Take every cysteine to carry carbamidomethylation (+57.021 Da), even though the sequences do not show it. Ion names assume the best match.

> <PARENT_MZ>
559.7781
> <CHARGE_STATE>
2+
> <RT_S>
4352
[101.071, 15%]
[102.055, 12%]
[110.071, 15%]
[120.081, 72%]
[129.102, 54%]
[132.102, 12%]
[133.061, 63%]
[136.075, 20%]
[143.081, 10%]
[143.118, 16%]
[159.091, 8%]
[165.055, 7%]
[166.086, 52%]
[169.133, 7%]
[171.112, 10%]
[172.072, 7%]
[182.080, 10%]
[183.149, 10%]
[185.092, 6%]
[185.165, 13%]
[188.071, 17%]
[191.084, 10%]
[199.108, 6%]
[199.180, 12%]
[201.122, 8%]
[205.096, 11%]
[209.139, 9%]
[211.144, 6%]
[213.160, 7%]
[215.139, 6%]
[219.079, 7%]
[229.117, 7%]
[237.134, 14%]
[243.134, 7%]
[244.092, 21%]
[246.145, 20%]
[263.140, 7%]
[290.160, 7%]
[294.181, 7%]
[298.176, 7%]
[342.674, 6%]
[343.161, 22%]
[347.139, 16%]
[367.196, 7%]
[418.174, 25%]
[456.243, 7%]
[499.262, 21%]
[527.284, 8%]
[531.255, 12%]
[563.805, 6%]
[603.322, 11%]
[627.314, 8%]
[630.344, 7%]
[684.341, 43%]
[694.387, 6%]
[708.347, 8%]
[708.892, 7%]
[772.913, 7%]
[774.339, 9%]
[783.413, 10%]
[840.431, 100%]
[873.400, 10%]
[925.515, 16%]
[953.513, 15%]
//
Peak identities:
133.061  y(1)
246.145  y(2)
219.079  b(2)
347.139  b(3)
418.174  b(4)
531.255  b(5)
774.339  b(7)
873.400  b(8)
229.117  y(2)-NH3
456.243  y(4)-NH3
191.084  a(2)
101.071  immonium Q
Peptide call: SMQAIDQVIN
How sure: near certain, 99%
Bond coverage: 7 of 9 | Source protein: Pyruvate dehydrogenase E1 component subunit beta, mitochondrial (PDHB, P11177) | Species: Homo sapiens | Observed mass: 1117.542 Da | Cleavage: one end was not made by the enzyme

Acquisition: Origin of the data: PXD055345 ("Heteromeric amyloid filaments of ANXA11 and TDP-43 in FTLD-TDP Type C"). The sample derives from Homo sapiens. Conditions of this sample: material: prefrontal cortex, sarkosyl-insoluble filament extract; clinical group: FTLD-TDP type C; extract: sarkosyl-insoluble, chymotrypsin digest; fraction: 2. Proteins were subjected to digestion with chymotrypsin. The spectra come from Q Exactive Plus, and fragmentation was by HCD.